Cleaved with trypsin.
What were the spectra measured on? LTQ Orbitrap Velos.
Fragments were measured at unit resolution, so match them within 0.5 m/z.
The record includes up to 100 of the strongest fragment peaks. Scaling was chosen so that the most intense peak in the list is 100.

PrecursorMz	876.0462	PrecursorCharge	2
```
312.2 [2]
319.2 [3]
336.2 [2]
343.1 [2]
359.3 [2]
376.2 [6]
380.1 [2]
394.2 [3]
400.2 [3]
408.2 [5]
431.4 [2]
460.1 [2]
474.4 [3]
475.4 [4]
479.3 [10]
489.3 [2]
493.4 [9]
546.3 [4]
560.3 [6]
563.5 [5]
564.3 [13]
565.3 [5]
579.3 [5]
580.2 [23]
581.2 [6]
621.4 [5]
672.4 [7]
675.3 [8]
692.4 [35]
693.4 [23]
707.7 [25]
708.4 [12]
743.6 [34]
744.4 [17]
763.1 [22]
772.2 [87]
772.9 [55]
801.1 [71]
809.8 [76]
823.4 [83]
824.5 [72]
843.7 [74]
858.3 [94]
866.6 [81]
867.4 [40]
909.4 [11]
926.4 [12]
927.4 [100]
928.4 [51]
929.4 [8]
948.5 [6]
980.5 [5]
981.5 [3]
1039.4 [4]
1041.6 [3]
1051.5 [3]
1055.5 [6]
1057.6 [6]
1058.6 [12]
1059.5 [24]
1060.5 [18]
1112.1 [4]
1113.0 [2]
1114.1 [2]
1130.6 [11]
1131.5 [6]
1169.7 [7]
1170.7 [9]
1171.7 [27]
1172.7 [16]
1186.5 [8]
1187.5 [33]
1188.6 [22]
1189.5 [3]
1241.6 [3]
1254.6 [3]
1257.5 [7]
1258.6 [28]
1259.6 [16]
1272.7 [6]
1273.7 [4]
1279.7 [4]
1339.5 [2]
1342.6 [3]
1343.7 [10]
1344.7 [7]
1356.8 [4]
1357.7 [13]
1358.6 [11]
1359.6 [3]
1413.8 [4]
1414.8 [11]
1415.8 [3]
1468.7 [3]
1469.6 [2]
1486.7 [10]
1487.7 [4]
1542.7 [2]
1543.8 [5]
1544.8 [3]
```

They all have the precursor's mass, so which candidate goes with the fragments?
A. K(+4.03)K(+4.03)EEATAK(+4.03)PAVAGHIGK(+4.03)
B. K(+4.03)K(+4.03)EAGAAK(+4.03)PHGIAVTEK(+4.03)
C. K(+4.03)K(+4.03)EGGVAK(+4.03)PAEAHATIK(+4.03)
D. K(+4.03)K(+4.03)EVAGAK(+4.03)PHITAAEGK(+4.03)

Candidate D: K(+4.03)K(+4.03)EVAGAK(+4.03)PHITAAEGK(+4.03). How many b and y ions match? 10 for A, 8 for B, 9 for C and 29 for D.

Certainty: 99%
Explained peaks: 319.2 (y3-H2O); 376.2 (b3-H2O); 394.2 (b3); 408.2 (y4); 475.4 (b4-H2O); 479.3 (y5); 493.4 (b4); 546.3 (b5-H2O); 564.3 (b5); 565.3 (b5 isotope); 580.2 (y6); 581.2 (y6 isotope); 621.4 (b6); 675.3 (b7-NH3 or y7-H2O); 692.4 (b7); 743.6 (y15 2+); 801.1 (b16 2+ or y16-H2O 2+); 809.8 (y16 2+); 866.6 (parent-H2O 2+); 909.4 (y9-H2O); 927.4 (y9); 928.4 (y9 isotope); 1058.6 (b10); 1059.5 (y10); 1060.5 (y10 isotope); 1130.6 (y11); 1131.5 (y11 isotope); 1170.7 (y12-NH3); 1171.7 (b11); 1172.7 (b11 isotope); 1187.5 (y12); 1188.6 (y12 isotope); 1241.6 (y13-NH3); 1254.6 (b12-H2O); 1258.6 (y13); 1259.6 (y13 isotope); 1272.7 (b12); 1273.7 (b12 isotope); 1343.7 (b13); 1344.7 (b13 isotope); 1357.7 (y14); 1358.6 (y14 isotope); 1414.8 (b14); 1415.8 (b14 isotope); 1468.7 (y15-H2O); 1486.7 (y15); 1487.7 (y15 isotope); 1543.8 (b15); 1544.8 (b15 isotope)